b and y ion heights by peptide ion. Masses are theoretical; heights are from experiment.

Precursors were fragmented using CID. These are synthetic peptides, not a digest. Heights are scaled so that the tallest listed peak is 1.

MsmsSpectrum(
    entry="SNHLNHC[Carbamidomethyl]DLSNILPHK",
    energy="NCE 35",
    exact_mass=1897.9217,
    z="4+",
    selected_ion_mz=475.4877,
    peak_list={147.113: (0.01, "y1"), 191.116: (0.02, "y3^2"), 202.082: (0.03, "b2"), 235.114: (0.11, "b6^3"), 247.658: (0.04, "y4^2"), 284.172: (0.05, "y2"), 304.200: (0.01, "y5^2"), 339.141: (0.02, "b3"), 346.198: (0.01, "y9^3"), 352.167: (0.05, "b6^2"), 361.221: (0.06, "y6^2"), 364.494: (0.04, "b9^3"), 381.224: (0.80, "y3"), 393.505: (0.02, "b10^3"), 399.541: (0.06, "y10^3"), 404.737: (0.02, "y7^2"), 432.182: (0.04, "b7^2"), 445.228: (0.09, "y11^3"), 452.225: (0.06, "b4"), 461.279: (0.19, "y8^2"), 469.214: (0.14, "b12^3"), 489.696: (0.05, "b8^2"), 494.309: (0.22, "y4"), 506.909: (0.04, "b13^3"), 518.793: (0.04, "y9^2"), 520.937: (0.08, "y13^3"), 546.238: (0.12, "b9^2"), 566.623: (0.26, "y14^3"), 584.946: (0.14, "b15^3"), 589.754: (0.22, "b10^2"), 598.808: (0.12, "y10^2"), 604.637: (0.02, "y15^3"), 607.393: (0.09, "y5"), 646.775: (0.93, "b11^2"), 667.338: (0.04, "y11^2"), 703.327: (1.00, "b6"), 721.436: (0.05, "y6"), 759.860: (0.02, "b13^2")}
)

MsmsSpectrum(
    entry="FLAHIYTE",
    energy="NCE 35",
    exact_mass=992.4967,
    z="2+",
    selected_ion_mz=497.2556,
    peak_list={148.060: (0.23, "y1"), 249.108: (0.63, "y2"), 261.160: (0.25, "b2"), 291.674: (0.01, "b5^2"), 332.197: (0.05, "b3"), 367.179: (0.03, "y6^2"), 373.205: (0.02, "b6^2"), 412.171: (0.15, "y3"), 423.729: (0.22, "b7^2"), 469.256: (0.20, "b4"), 525.255: (0.06, "y4"), 582.340: (0.24, "b5"), 662.314: (0.04, "y5"), 733.352: (0.63, "y6"), 745.403: (0.98, "b6"), 846.436: (1.00, "y7")}
)

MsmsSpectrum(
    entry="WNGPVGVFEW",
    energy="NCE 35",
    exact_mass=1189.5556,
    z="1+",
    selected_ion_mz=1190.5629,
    peak_list={455.204: (0.02, "b4"), 481.208: (0.03, "y3"), 554.272: (0.08, "b5"), 611.294: (0.03, "b6"), 637.298: (0.09, "y5"), 710.362: (0.16, "b7"), 736.366: (0.01, "y6"), 833.419: (0.27, "y7"), 857.430: (0.09, "b8"), 890.441: (1.00, "y8"), 986.473: (0.40, "b9"), 1004.484: (0.08, "y9")}
)

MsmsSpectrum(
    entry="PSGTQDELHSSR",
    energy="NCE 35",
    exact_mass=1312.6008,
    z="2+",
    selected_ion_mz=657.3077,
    peak_list={242.114: (0.04, "b3"), 262.151: (0.10, "y2"), 343.161: (0.09, "b4"), 349.183: (0.53, "y3"), 471.220: (0.12, "b5"), 486.242: (0.83, "y4"), 526.736: (0.01, "b10^2"), 536.755: (0.06, "y9^2"), 565.265: (0.87, "y10^2"), 570.252: (0.03, "b11^2"), 586.247: (0.44, "b6"), 599.326: (0.82, "y5"), 608.781: (1.00, "y11^2"), 715.289: (0.05, "b7"), 728.369: (0.73, "y6"), 828.373: (0.15, "b8"), 843.396: (0.62, "y7"), 965.432: (0.51, "b9"), 971.454: (0.35, "y8"), 1052.464: (0.08, "b10"), 1072.502: (0.12, "y9"), 1129.523: (0.24, "y10"), 1139.496: (0.07, "b11"), 1216.555: (0.14, "y11")}
)

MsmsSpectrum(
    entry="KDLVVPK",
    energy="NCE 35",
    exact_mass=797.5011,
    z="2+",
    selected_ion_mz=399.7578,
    peak_list={147.113: (0.08, "y1"), 228.644: (0.02, "b4^2"), 244.166: (0.82, "y2"), 343.234: (0.21, "y3"), 357.213: (0.05, "b3"), 442.302: (0.11, "y4"), 456.282: (0.07, "b4"), 555.350: (1.00, "b5"), 652.403: (0.10, "b6"), 670.413: (0.87, "y6")}
)

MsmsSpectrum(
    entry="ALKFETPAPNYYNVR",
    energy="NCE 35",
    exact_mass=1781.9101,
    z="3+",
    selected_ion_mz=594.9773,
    peak_list={388.230: (0.02, "y3"), 394.221: (0.02, "b7^2"), 429.740: (0.10, "b8^2"), 463.230: (1.00, "y7^2"), 478.266: (0.01, "b9^2"), 535.287: (0.02, "b10^2"), 547.275: (0.10, "y9^2"), 551.294: (0.06, "y4"), 616.819: (0.05, "b11^2"), 690.382: (0.07, "b6"), 698.351: (0.01, "b12^2"), 714.357: (0.04, "y5"), 735.854: (0.03, "y12^2"), 799.902: (0.05, "y13^2"), 828.400: (0.03, "y6"), 858.472: (0.31, "b8"), 925.453: (0.12, "y7")}
)

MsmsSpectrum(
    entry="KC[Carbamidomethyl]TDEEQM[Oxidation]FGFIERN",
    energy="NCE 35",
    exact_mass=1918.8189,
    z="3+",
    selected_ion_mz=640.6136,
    peak_list={266.148: (0.01, "y4^2"), 289.133: (0.13, "b2"), 339.682: (0.04, "y5^2"), 368.193: (0.03, "y6^2"), 382.150: (0.03, "b6^2"), 390.181: (0.04, "b3"), 418.204: (0.49, "y3"), 441.727: (0.19, "y7^2"), 446.179: (0.07, "b7^2"), 505.208: (0.09, "b4"), 515.245: (0.18, "y8^2"), 519.697: (0.46, "b8^2"), 531.289: (0.54, "y4"), 579.274: (0.26, "y9^2"), 593.231: (0.47, "b9^2"), 621.742: (0.21, "b10^2"), 634.250: (0.06, "b5"), 678.357: (0.38, "y5"), 695.276: (0.63, "b11^2"), 708.317: (0.02, "y11^2"), 735.378: (0.69, "y6"), 751.818: (0.58, "b12^2"), 763.293: (0.15, "b6"), 765.830: (0.04, "y12^2"), 816.354: (0.29, "y13^2"), 882.447: (0.34, "y7"), 891.351: (0.14, "b7"), 894.390: (1.00, "b14^2"), 896.369: (0.22, "y14^2"), 1029.482: (0.05, "y8"), 1038.387: (0.15, "b8"), 1185.455: (0.02, "b9"), 1242.477: (0.03, "b10"), 1389.545: (0.02, "b11")}
)

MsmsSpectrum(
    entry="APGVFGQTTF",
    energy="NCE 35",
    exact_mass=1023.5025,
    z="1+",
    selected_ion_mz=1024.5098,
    peak_list={325.187: (0.06, "b4"), 368.182: (0.03, "y3"), 472.255: (0.56, "b5"), 496.240: (0.05, "y4"), 529.277: (0.16, "b6"), 553.262: (0.09, "y5"), 657.336: (1.00, "b7"), 700.330: (0.65, "y6"), 758.383: (0.56, "b8"), 799.398: (0.10, "y7"), 856.420: (0.35, "y8"), 859.431: (0.87, "b9"), 953.473: (0.53, "y9")}
)

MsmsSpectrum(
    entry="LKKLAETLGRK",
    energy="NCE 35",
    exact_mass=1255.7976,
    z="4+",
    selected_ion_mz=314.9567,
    peak_list={147.113: (0.03, "y1"), 180.621: (0.02, "y3^2"), 185.644: (0.04, "b3^2"), 228.487: (0.11, "b6^3"), 237.163: (0.09, "y4^2"), 242.186: (0.12, "b2"), 258.820: (0.03, "y7^3"), 262.169: (0.05, "b7^3"), 277.705: (0.05, "b5^2"), 287.687: (0.24, "y5^2"), 296.515: (0.16, "y8^3"), 299.864: (0.03, "b8^3"), 318.871: (0.02, "b9^3"), 339.213: (0.18, "y9^3"), 342.226: (0.06, "b6^2"), 352.208: (0.12, "y6^2"), 360.235: (0.30, "y3"), 370.281: (0.20, "b3"), 370.905: (0.30, "b10^3"), 381.912: (1.00, "y10^3"), 387.727: (0.31, "y7^2"), 392.750: (0.17, "b7^2"), 444.269: (0.21, "y8^2"), 449.292: (0.02, "b8^2"), 473.319: (0.06, "y4"), 508.317: (0.14, "y9^2"), 574.367: (0.04, "y5")}
)

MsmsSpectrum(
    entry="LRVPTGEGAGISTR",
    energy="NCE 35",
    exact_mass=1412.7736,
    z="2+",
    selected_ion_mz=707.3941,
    peak_list={270.192: (0.20, "b2"), 276.167: (0.03, "y2"), 363.199: (0.04, "y3"), 369.261: (0.11, "b3"), 469.756: (0.02, "b10^2"), 476.283: (0.03, "y4"), 523.267: (0.14, "y11^2"), 526.298: (0.02, "b11^2"), 533.304: (0.07, "y5"), 567.361: (0.03, "b5"), 569.814: (0.02, "b12^2"), 572.801: (0.07, "y12^2"), 604.341: (0.05, "y6"), 624.383: (0.03, "b6"), 650.852: (0.07, "y13^2"), 661.363: (0.58, "y7"), 753.425: (0.36, "b7"), 790.405: (0.03, "y8"), 810.447: (0.05, "b8"), 847.427: (0.16, "y9"), 881.484: (0.09, "b9"), 938.505: (0.11, "b10"), 948.474: (0.09, "y10"), 1045.527: (1.00, "y11"), 1051.589: (0.23, "b11"), 1138.621: (0.08, "b12"), 1144.596: (0.51, "y12"), 1239.669: (0.12, "b13")}
)

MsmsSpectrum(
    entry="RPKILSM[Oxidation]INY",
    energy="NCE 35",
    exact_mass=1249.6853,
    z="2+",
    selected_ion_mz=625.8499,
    peak_list={254.161: (0.35, "b2"), 296.124: (0.20, "y2"), 348.232: (0.08, "b6^2"), 382.256: (0.05, "b3"), 409.208: (0.08, "y3"), 421.749: (0.08, "b7^2"), 478.292: (0.32, "b8^2"), 495.340: (0.27, "b4"), 535.313: (1.00, "b9^2"), 556.244: (0.08, "y4"), 608.424: (0.62, "b5"), 643.276: (0.05, "y5"), 695.456: (0.08, "b6"), 756.360: (0.05, "y6"), 842.492: (0.20, "b7"), 955.576: (0.48, "b8"), 997.539: (0.22, "y8")}
)

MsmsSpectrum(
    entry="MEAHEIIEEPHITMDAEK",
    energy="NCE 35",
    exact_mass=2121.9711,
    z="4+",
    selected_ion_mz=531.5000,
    peak_list={235.097: (0.02, "b4^2"), 261.090: (0.03, "b2"), 332.127: (0.01, "b3"), 347.193: (0.04, "y3"), 347.839: (0.01, "y9^3"), 356.160: (0.02, "b6^2"), 412.702: (0.02, "b7^2"), 439.536: (0.04, "b11^3"), 469.186: (0.03, "b4"), 471.562: (0.02, "y12^3"), 472.729: (0.03, "y8^2"), 477.223: (0.05, "b8^2"), 521.255: (0.35, "y9^2"), 541.745: (0.03, "b9^2"), 585.777: (0.03, "y10^2"), 593.260: (0.04, "y5"), 598.229: (0.09, "b5"), 621.637: (0.60, "y16^3"), 650.298: (0.15, "y11^2"), 658.801: (0.39, "b11^2"), 664.651: (1.00, "y17^3"), 694.308: (0.06, "y6"), 706.840: (0.21, "y12^2"), 711.313: (0.06, "b6"), 763.382: (0.06, "y13^2"), 807.392: (0.05, "y7"), 824.397: (0.04, "b7"), 827.903: (0.04, "y14^2"), 888.900: (0.01, "b15^2"), 924.419: (0.02, "b16^2"), 953.440: (0.02, "b8")}
)

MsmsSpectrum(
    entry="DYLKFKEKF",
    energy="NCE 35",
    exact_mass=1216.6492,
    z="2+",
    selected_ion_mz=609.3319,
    peak_list={276.163: (0.01, "y4^2"), 279.098: (0.17, "b2"), 294.181: (0.06, "y2"), 392.182: (0.07, "b3"), 398.224: (0.02, "b6^2"), 413.745: (0.04, "y6^2"), 423.224: (0.06, "y3"), 462.745: (0.02, "b7^2"), 470.287: (0.17, "y7^2"), 520.277: (0.03, "b4"), 526.792: (1.00, "b8^2"), 551.319: (0.33, "y4"), 667.345: (0.06, "b5"), 698.387: (0.24, "y5"), 795.440: (0.05, "b6"), 826.482: (0.21, "y6"), 924.483: (0.06, "b7"), 939.566: (0.08, "y7"), 1052.578: (0.01, "b8")}
)